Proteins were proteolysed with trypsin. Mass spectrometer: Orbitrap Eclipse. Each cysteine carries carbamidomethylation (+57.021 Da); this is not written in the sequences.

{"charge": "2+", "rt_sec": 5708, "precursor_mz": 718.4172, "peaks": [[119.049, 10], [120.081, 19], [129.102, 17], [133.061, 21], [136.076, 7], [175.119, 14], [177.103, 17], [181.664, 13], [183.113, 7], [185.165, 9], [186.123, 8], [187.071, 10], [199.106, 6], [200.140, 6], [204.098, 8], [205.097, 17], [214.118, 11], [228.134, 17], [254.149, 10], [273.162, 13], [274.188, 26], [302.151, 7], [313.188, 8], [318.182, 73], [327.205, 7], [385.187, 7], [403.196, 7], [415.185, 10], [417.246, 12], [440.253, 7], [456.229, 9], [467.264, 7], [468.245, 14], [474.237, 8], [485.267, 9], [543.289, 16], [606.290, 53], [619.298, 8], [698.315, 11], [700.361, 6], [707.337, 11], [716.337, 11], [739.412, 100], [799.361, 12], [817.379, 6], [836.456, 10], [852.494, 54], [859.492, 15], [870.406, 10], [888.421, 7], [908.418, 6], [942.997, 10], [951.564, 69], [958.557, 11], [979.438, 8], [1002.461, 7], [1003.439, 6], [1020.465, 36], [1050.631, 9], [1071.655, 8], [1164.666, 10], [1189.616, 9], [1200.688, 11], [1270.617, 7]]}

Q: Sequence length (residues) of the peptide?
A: It contains 14 residues.

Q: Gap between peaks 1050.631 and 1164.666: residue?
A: The residue mass of asparagine (N) is 114.043, which matches the gap of 114.035.

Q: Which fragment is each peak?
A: 175.119 [y1], 274.188 [y2], 543.289 [y5], 739.412 [y7], 852.494 [y8], 951.564 [y9], 1050.631 [y10], 1164.666 [y11], 485.267 [b5], 254.149 [b3-H2O], 467.264 [b5-H2O], 468.245 [b5-NH3], 313.188 [int(NVV)], 327.205 [int(INV)]

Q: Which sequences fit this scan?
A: {"GTINVVLPVPGDVR": "very strong, 99%"}

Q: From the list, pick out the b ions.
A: b5.

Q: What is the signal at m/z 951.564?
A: The peak at m/z 951.564 is y9: the last 9 residues (VLPVPGDVR), charge 1+.

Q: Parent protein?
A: Uncharacterized protein Rv1486c (Rv1486c, P9WLX3), residues 79 to 92.